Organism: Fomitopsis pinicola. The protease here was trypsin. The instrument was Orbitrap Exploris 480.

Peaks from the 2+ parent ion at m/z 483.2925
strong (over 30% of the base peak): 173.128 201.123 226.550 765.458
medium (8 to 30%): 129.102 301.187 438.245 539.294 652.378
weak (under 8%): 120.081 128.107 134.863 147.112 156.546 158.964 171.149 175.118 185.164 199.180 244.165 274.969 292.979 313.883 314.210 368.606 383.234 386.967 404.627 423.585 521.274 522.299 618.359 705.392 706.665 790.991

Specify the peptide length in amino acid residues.
Residues: 9.

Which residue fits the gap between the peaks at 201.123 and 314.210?
They sit 113.087 apart, and that matches leucine or isoleucine (L/I) (residue mass 113.084).

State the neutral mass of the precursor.
M = (m/z − 1.00728) × 2 = 964.570 Da.

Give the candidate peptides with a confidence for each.
TVIITHGPK 99%

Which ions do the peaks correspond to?
y1 at 147.112 | y2 at 244.165 | y3 at 301.187 | y4 at 438.245 | y5 at 539.294 | y6 at 652.378 | y7 at 765.458 | y7(2+) at 383.234 | b2 at 201.123 | b3 at 314.210 | y1-H2O at 129.102 | a2 at 173.128

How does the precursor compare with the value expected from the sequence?
Calculated m/z: 483.2926; error: -0.1 ppm.

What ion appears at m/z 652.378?
m/z 652.378 is due to y6, that is, the last 6 residues (ITHGPK), charge 1+.

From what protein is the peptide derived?
Adenosine kinase (DAEQUDRAFT_733129, A0A165L803, Daedalea quercina), residues 256 to 264 (other genes whose proteins hold it: 1).